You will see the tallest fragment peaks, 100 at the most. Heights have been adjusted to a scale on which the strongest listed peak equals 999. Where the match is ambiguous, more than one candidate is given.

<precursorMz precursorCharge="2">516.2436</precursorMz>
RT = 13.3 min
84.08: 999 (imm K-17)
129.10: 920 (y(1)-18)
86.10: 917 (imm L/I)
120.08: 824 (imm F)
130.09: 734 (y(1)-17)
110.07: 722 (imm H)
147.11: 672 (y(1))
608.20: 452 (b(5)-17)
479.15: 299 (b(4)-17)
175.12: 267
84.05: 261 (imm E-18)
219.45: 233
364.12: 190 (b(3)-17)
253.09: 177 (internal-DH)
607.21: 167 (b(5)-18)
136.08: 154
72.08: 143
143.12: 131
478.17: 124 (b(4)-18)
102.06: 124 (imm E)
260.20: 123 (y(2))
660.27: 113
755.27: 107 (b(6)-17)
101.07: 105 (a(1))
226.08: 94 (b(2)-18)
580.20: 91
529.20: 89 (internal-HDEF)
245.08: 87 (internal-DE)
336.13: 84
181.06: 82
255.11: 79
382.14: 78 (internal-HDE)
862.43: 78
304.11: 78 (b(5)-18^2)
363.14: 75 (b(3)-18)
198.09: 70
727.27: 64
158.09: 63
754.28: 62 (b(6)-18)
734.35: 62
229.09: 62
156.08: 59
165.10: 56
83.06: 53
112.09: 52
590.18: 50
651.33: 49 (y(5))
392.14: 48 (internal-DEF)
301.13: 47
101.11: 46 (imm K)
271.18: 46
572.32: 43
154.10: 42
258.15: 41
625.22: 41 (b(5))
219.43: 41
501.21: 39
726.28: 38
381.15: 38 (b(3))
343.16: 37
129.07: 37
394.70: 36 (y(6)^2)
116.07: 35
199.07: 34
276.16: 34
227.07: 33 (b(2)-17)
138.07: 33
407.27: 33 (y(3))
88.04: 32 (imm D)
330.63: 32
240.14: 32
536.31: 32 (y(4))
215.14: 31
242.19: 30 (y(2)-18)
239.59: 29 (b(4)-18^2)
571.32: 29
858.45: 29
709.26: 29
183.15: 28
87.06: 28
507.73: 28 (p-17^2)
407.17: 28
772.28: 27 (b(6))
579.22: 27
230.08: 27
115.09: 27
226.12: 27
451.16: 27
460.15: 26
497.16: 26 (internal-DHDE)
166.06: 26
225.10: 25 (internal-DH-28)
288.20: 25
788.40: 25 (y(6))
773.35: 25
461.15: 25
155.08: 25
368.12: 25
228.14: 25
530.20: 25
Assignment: QDHDEFLK, probability 0.99
Elemental formula: C45H66N12O16
Explained intensity: 74%
Backbone bonds with an ion: 6 of 7
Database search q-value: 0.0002

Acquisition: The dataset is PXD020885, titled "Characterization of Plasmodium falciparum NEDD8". The sample derives from Saccharomyces cerevisiae. Conditions of this sample: strain: BY4741; material: anti-HA immunoprecipitate of cell lysate; genotype: rub1 deletion expressing HA-tagged P. falciparum NEDD8; treatment: anti-HA immunoprecipitation; medium: YPD; extract: in-gel tryptic digest. Proteolysis was carried out with trypsin. The spectra come from Q Exactive HF, and fragmentation was by HCD.